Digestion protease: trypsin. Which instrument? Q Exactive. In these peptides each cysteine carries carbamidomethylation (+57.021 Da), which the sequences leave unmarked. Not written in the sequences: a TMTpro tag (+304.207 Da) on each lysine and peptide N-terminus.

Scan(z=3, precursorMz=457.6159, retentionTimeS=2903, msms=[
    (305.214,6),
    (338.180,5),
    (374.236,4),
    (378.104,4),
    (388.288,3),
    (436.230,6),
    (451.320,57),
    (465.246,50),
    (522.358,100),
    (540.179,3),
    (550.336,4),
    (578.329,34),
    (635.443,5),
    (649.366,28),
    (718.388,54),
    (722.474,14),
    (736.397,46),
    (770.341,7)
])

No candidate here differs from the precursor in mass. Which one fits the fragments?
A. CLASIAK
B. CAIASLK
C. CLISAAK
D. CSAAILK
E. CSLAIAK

A

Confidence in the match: confident
What each peak is:
451.320 → y1
522.358 → y2
635.443 → y3
722.474 → y4
465.246 → b1
578.329 → b2
649.366 → b3
736.397 → b4
718.388 → b4-H2O
550.336 → a2
305.214 → intact tag